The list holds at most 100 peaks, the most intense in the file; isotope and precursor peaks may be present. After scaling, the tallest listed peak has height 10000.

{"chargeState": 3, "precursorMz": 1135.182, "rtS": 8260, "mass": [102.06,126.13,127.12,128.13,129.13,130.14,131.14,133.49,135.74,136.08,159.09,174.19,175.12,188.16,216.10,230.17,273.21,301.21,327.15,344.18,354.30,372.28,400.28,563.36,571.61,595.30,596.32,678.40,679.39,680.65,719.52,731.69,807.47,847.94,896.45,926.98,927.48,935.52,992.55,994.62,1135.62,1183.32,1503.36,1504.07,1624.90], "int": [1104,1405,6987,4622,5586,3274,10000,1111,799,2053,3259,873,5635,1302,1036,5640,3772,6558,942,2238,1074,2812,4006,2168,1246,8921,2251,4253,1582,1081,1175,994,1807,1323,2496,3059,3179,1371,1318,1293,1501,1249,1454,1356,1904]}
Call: (+229.16)-AVYDEQGTVDEDSAGLNQDRDWDAYWR (0.90)
Chemical formula: C144[13C]4H212N39[15N]O53
Explained intensity: 49%
Bonds covered: 12 of 26
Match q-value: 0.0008
Measured neutral mass: 3402.524 Da
What each peak is:
136.08,immonium Y
159.09,immonium W
175.12,y1
273.21,a1
301.21,b1
344.18,y2-NH3
372.28,a2
400.28,b2
563.36,b3
595.30,y4
596.32,y4 13C
678.40,b4
679.39,b4 13C
807.47,b5
847.94,y13(2+)
896.45,y6
926.98,y15(2+)
935.52,b6
992.55,b7

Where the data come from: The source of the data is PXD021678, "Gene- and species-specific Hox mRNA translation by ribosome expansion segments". The sample was obtained from Mus musculus. The study asks how a stem-loop in the 5' UTR of mouse Hoxa9 mRNA recruits ribosomes through rRNA expansion segment ES9S. RNA-protein complexes were pulled down with 4xS1m-aptamer fusion RNAs (Hoxa9 elements P3 and P4 in C3H/10T1/2 cell lysate; Hoxa9 IRES180 and an unrelated viral IRES in E11.5 embryo lysate) against an aptamer-only control, and quantified by TMT 6plex. Recorded for this sample: strain: FVB; material: embryo lysate; time: embryonic day 11.5; extract: 4xS1m aptamer RNA pulldown, RNase A eluate. Protease: trypsin. The mass spectrometer used was LTQ Orbitrap Elite, with HCD as the fragmentation method. Fragment masses are of low resolution, good to about 0.5 m/z.